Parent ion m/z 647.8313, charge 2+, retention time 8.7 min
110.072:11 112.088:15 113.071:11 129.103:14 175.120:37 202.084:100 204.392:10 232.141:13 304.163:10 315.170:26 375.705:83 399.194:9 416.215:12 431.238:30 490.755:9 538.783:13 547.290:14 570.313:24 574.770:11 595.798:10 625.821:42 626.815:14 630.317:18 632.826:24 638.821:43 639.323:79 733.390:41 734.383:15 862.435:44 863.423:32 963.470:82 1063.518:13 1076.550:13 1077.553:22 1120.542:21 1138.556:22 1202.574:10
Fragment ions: y1 +R 175.120 | y2 +G 232.141 | y4 +AQ 431.238 | y6^2+ +YR 375.705 | y8^2+ +TE 490.755 | y9^2+ +L 547.290 | b2 +SN 202.084 | b3 +L 315.170 | b4 +T 416.215 | b9 1063.518 | b10 +G 1120.542 | y5-17 570.313 | y8-17 963.470 | y9-17 1076.550 | y9-17^2+ 538.783 | y10-17^2+ 595.798 | b4-17 399.194 | prec-18^2+ 638.821 | prec-17^2+ 639.323 | imm R-17 112.088
Possible sequences:
* SNLTEYRAQGR (confidence 99%)
Modified residues: none | Formula: C53H87N19O19 | Monoisotopic mass: 1293.6426 Da | Cleavages seen: 7 of 10 | Species: Acididesulfobacillus acetoxydans | Order not shown by the fragments: S1-N2, Y6-R7, A8-Q9

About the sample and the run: Sample source (organism): Acididesulfobacillus acetoxydans. Sample details: strain: DSM 29876; material: cells; medium: anoxic basal medium with glycerol and yeast extract; time: mid-exponential phase; treatment: sulfate as electron acceptor (20 mM sulfate). Peptides were generated by digestion with trypsin. Instrument: Orbitrap Exploris 480; fragmentation: HCD.